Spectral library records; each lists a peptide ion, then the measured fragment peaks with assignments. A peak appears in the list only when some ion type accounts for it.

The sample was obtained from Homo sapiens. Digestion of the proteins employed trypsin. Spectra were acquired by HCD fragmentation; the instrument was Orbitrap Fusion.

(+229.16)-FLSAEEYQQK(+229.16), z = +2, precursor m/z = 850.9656
136.075 (53) [imm(Y)]
230.169 (999) [tag ion]
349.243 (210) [a1]
376.276 (213) [y1]
377.236 (426) [b1]
462.325 (67) [a2]
487.306 (35) [y2-NH3]
490.321 (235) [b2]
504.333 (182) [y2]
549.356 (28) [a3]
577.353 (178) [b3]
615.363 (40) [y3-NH3]
630.379 (30) [b4-H2O]
632.392 (115) [y3]
648.390 (90) [b4]
777.433 (187) [b5]
795.454 (133) [y4]
842.454 (44) [prec-NH3++]
878.478 (65) [a6]
906.474 (269) [b6]
924.496 (116) [y5]
1041.544 (40) [a7]
1053.535 (70) [y6]
1069.541 (120) [b7]
1169.603 (34) [a8]
1193.592 (20) [y8-H2O]
1194.589 (26) [y8-NH3]
1197.592 (105) [b8]
1211.609 (160) [y8]
1324.689 (120) [y9]
Match confidence: 99%

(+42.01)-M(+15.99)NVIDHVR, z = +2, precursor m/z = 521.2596
158.093 (134) [y1-NH3]
162.058 (85) [a1]
175.119 (486) [y1]
190.053 (999) [b1]
240.097 (114) [b2-CH4SO]
274.187 (83) [y2]
304.094 (160) [b2]
352.160 (47) [int. DHV]
366.175 (108) [int. IDH]
394.220 (84) [y3-NH3]
411.245 (671) [y3]
509.249 (47) [y4-NH3]
526.269 (280) [y4]
621.344 (44) [y5-H2O]
639.356 (400) [y5]
704.338 (117) [b6-CH4SO]
738.422 (104) [y6]
852.462 (213) [y7]
Match confidence: 99%

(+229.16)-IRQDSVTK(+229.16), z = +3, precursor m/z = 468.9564
230.170 (449) [tag ion]
250.180 (174) [b2++]
305.697 (80) [b3-NH3++]
314.209 (44) [b3++]
315.258 (46) [a1]
323.212 (85) [y4-H2O++]
343.254 (107) [b1]
371.723 (999) [b4++]
376.274 (360) [y1]
415.241 (148) [b5++]
462.952 (66) [prec-H2O+++]
464.771 (56) [b6++]
477.322 (759) [y2]
482.325 (162) [b2-NH3]
499.353 (71) [b2]
515.296 (59) [b7++]
576.390 (146) [y3]
610.379 (77) [b3-NH3]
645.415 (56) [y4-H2O]
663.422 (393) [y4]
725.415 (231) [b4-NH3]
742.436 (65) [b4]
778.448 (58) [y5]
812.450 (167) [b5-NH3]
911.503 (37) [b6-NH3]
Match confidence: 99%

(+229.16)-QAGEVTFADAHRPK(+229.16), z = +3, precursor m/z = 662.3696
120.080 (150) [imm(F)]
209.103 (73) [int. AH]
230.169 (796) [tag ion]
258.108 (79) [int. AGE]
315.217 (61) [y3++]
330.232 (173) [a1]
358.227 (339) [b1]
375.233 (61) [y4-NH3++]
376.275 (137) [y1]
383.749 (64) [y4++]
410.750 (80) [y5-NH3++]
419.265 (999) [y5++]
429.264 (141) [b2]
473.327 (881) [y2]
486.285 (78) [b3]
543.298 (89) [y13+++]
612.403 (170) [y3-NH3]
615.330 (338) [b4]
636.358 (61) [y9++]
656.360 (72) [prec-H2O+++]
656.697 (164) [prec-NH3+++]
714.395 (213) [b5]
748.376 (70) [b12-NH3++]
756.891 (81) [b12++]
778.930 (95) [y12++]
797.433 (104) [b6-H2O]
814.437 (243) [y13++]
837.529 (163) [y5]
952.542 (53) [y6]
962.523 (79) [b7]
1023.583 (141) [y7]
1148.573 (394) [b9]
1170.655 (109) [y8]
1219.602 (99) [b10]
1271.690 (200) [y9]
1370.762 (55) [y10]
1627.852 (79) [y13]
Match confidence: 99%

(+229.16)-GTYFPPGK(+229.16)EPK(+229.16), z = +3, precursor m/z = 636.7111
120.081 (175) [imm(F)]
136.076 (113) [imm(Y)]
230.170 (999) [tag ion]
287.192 (77) [b1]
376.275 (334) [y1]
388.239 (181) [b2]
473.330 (450) [y2]
523.308 (115) [a3]
551.301 (358) [b3]
557.359 (134) [y6++]
602.370 (87) [y3]
605.881 (383) [y7++]
631.037 (66) [prec-NH3+++]
670.374 (223) [a4]
679.424 (69) [y8++]
698.371 (517) [b4]
718.403 (109) [b9++]
718.908 (110) [b9++ iso1]
Match confidence: 99%